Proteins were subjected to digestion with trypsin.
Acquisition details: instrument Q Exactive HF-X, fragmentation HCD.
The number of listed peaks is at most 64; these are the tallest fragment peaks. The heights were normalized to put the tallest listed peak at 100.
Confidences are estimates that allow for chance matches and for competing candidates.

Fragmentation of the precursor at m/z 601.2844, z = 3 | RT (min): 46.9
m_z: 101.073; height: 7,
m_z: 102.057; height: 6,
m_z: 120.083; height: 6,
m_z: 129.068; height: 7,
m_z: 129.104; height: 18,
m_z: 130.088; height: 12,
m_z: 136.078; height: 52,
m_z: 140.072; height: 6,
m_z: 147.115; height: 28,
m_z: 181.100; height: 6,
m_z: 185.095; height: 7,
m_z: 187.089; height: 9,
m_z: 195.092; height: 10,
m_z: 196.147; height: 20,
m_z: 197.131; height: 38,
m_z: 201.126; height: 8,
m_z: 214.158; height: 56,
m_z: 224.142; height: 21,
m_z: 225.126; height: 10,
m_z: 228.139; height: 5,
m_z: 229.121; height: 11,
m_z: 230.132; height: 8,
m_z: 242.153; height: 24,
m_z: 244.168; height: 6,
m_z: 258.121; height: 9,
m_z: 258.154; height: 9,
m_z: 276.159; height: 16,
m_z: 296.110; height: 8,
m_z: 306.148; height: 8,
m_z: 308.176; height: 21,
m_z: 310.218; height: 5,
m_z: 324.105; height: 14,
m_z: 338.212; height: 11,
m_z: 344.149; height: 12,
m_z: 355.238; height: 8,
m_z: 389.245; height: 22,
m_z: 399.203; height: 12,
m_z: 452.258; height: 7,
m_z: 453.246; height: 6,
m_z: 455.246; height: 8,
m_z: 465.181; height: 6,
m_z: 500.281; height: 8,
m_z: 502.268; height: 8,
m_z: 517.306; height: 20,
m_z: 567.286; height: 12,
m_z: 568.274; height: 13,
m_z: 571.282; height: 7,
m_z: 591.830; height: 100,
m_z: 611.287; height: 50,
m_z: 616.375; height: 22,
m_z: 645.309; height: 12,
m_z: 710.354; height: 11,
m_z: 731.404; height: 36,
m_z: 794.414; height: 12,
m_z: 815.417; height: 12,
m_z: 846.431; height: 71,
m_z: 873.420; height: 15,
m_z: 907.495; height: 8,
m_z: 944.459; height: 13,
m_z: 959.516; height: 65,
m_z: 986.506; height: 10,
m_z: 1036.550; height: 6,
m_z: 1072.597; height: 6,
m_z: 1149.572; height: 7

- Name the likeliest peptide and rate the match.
  1) ETVYC(+57.02)YLYVPDHDK (prob. 0.98)

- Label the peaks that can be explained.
    147.12 y1
  399.20 y3
  611.29 y5
  306.15 y5^2
  710.35 y6
  873.42 y7
  986.51 y8
  1149.57 y9
  129.10 y1-18
  130.09 y1-17
  102.06 a1
  136.08 imm Y

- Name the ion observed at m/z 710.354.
  It is y6 at m/z 710.354: the last 6 residues (VPDHDK), charge 1+.

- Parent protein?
  Gamma-glutamylcyclotransferase (CKN69_03575, A0A2R7ZTS7, Carnobacterium divergens), residues 115 to 128.

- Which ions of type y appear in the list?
  y1, y3, y5, y6, y7, y8 and y9.

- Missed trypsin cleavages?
  It has none.